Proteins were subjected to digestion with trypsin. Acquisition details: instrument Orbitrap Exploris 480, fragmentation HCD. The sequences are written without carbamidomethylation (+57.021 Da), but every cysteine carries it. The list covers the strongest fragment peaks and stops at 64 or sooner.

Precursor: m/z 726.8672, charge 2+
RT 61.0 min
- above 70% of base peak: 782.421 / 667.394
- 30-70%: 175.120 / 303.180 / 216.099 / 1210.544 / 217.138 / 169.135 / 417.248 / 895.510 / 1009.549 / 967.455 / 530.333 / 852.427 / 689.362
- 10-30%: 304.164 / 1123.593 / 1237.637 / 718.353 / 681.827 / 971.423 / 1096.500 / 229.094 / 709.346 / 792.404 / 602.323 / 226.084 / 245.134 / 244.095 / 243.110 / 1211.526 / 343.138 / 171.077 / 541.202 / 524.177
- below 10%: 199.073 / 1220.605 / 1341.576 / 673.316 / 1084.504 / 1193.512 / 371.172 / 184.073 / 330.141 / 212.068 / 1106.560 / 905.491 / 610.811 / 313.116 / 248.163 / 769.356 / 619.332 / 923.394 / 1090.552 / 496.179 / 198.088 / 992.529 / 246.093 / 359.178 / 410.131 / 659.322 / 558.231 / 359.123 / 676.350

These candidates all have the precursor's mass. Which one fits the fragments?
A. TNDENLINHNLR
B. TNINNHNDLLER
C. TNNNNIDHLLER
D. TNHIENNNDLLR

C. Counting the matched b and y ions gives 4 for A, 8 for B, 15 for C and 4 for D.

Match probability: 99%
Matched peaks: {"782.421": "y6+", "667.394": "y5+", "175.120": "y1+", "216.099": "b2+", "417.248": "y3+", "895.510": "y7+", "1009.549": "y8+", "530.333": "y4+", "304.164": "y2+", "1123.593": "y9+", "1237.637": "y10+", "718.353": "prec-NH3++", "229.094": "NN internal", "343.138": "NNN internal", "541.202": "b5-NH3+", "199.073": "b2-NH3+", "1220.605": "y10-NH3+", "330.141": "b3+", "1106.560": "y9-NH3+", "610.811": "y10-NH3++", "313.116": "b3-NH3+", "923.394": "b8+", "198.088": "b2-H2O+", "992.529": "y8-NH3+", "558.231": "b5+", "676.350": "y11++"}